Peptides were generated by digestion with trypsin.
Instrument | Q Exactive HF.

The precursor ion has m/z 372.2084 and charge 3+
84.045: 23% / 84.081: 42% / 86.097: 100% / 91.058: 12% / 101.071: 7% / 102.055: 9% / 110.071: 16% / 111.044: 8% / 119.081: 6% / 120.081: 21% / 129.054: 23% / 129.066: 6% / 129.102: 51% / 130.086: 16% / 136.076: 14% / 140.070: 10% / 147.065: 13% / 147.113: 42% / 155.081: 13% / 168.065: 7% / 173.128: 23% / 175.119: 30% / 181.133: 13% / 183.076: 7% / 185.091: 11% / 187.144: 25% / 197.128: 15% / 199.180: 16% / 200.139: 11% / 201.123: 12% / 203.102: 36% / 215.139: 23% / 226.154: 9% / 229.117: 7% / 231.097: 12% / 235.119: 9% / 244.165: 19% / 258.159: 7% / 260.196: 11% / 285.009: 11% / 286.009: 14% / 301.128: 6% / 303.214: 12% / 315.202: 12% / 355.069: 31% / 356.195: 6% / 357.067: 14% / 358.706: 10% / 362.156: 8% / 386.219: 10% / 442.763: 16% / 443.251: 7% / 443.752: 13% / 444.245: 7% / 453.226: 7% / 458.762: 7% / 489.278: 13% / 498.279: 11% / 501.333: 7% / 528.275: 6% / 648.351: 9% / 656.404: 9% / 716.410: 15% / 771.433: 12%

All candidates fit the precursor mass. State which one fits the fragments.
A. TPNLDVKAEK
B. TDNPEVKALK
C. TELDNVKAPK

Select C (TELDNVKAPK). Matches (b and y ions) = 2 for A, 2 for B and 8 for C.

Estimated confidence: 0.99
Peak assignments: 84.045: immonium E-H2O, 84.081: immonium K-NH3, 86.097: immonium L/I, 102.055: immonium E, 129.102: y1-H2O, 130.086: y1-NH3, 147.113: y1, 203.102: a2, 226.154: y2-H2O, 231.097: b2, 244.165: y2, 315.202: y3, 386.219: y7++, 442.763: y8++, 498.279: y9-H2O++, 656.404: y6, 771.433: y7